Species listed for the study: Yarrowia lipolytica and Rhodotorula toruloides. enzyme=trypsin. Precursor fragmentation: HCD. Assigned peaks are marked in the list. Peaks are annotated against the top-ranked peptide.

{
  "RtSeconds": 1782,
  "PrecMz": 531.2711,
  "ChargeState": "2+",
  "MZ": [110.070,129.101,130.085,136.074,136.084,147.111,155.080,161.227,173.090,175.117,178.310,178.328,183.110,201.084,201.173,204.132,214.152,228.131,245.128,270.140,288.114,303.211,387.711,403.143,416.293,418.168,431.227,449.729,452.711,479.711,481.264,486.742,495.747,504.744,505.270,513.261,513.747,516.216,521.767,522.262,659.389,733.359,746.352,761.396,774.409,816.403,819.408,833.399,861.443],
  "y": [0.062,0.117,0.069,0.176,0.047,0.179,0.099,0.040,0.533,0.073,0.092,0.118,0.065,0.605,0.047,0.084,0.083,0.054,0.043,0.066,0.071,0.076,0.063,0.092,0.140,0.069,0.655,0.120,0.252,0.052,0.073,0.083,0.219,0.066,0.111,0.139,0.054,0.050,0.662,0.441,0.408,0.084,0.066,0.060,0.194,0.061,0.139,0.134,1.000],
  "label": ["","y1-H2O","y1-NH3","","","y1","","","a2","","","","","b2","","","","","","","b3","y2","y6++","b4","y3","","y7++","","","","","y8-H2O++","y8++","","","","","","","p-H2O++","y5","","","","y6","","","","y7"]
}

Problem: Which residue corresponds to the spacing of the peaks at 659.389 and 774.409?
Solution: For a gap of 115.020, the match is aspartate (D), with residue mass 115.027.

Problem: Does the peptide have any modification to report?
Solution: No, none to report.

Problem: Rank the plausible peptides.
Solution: AESDGWLRK, very strong, 99%

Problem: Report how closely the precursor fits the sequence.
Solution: m/z (calc) = 531.2724; error = -2.4 ppm.

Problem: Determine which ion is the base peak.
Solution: At m/z 861.443 the ion is y7, which denotes the last 7 residues (SDGWLRK), charge 1+.